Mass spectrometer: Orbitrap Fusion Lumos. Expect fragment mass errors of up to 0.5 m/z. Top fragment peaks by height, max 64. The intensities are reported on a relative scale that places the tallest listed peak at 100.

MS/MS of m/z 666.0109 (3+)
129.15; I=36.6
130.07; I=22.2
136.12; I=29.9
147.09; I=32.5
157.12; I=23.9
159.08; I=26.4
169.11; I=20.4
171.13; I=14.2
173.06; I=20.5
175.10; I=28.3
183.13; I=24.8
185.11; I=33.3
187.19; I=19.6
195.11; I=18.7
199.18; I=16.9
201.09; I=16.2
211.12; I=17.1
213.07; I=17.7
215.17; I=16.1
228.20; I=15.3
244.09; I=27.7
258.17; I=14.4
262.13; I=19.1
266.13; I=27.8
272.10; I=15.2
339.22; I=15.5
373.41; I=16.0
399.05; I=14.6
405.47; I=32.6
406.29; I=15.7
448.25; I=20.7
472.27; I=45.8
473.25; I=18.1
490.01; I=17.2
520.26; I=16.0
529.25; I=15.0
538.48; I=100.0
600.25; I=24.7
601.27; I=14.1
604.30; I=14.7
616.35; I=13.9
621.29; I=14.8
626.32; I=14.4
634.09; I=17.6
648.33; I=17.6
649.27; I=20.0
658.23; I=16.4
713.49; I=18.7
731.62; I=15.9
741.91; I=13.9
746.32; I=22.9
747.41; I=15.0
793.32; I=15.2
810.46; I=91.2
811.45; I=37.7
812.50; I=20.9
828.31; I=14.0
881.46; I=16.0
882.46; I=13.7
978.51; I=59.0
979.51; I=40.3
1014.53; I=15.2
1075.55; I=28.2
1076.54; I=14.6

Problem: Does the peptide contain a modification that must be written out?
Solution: Yes, record oxidation on M5.

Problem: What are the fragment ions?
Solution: a2 or y1-H2O = 157.12; y1 = 175.10; b2 = 185.11; y4 = 472.27; y4 iso1 = 473.25; y9^2+ = 490.01; y10^2+ = 538.48; y5 = 600.25; y6 = 713.49; y7 = 810.46; y8 = 881.46; y9 = 978.51; y9 iso1 = 979.51; y10 = 1075.55; y10 iso1 = 1076.54

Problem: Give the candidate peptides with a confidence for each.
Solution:
1. ALQDM[+15.9949]SSTAPPAPLQPSIR (99%)

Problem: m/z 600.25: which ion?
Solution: m/z 600.25 is labelled y5, which refers to the last 5 residues (QPSIR), charge 1+.

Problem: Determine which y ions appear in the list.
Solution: y1, y4, y5, y6, y7, y8, y9 and y10.

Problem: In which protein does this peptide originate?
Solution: Phosphatidylinositol 3,4,5-trisphosphate 5-phosphatase 2 (Inppl1, Q6P549), residues 285 to 303.

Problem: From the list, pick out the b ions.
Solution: b2.